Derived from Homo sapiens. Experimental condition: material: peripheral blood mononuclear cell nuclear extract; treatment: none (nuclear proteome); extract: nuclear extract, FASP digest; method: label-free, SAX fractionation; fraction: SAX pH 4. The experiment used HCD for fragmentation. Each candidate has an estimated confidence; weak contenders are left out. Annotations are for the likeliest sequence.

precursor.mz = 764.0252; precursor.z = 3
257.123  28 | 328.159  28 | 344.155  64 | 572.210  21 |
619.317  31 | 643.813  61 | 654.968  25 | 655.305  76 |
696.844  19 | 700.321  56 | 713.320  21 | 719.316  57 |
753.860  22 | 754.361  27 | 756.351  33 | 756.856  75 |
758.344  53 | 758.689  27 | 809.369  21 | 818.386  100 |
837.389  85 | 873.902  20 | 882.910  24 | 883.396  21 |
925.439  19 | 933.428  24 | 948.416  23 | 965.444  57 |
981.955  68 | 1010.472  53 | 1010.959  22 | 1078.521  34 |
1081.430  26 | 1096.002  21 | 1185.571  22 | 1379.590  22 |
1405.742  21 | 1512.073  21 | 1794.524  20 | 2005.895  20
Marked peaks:
257.123 → y2 +TH
344.155 → y3 +S
700.321 → y6 +DQL
837.389 → y7 +H
965.444 → y8 +Q
1078.521 → y9 +I
753.860 → y13^2
818.386 → y14^2 +E
882.910 → y15^2 +E
933.428 → y16^2 +T
981.955 → y17^2 +P
1010.472 → y18^2 +G
1096.002 → y20^2 +GN
328.159 → b4
655.305 → b7 +PTE
948.416 → y8-NH3
809.369 → y14-H2O^2
873.902 → y15-H2O^2
1081.430 → b11-H2O
758.344 → precursor-NH3^3
754.361 → y13^2 13C
Sequences that fit:
* VGNGPTEEDAEIIQHDQLSTH	high
Mods: none | Calculated mass: 2289.0509 Da | Mass error: +1.2 ppm | Bonds covered: 13 of 20 | Protein match: V-type proton ATPase 116 kDa subunit a 1 (ATP6V0A1, Q93050) | Location: 678-698 | Organism: Homo sapiens | Measured neutral mass: 2289.054 Da | Order taken from the database: G2-N3, D9-I12, D16-L18, T20-H21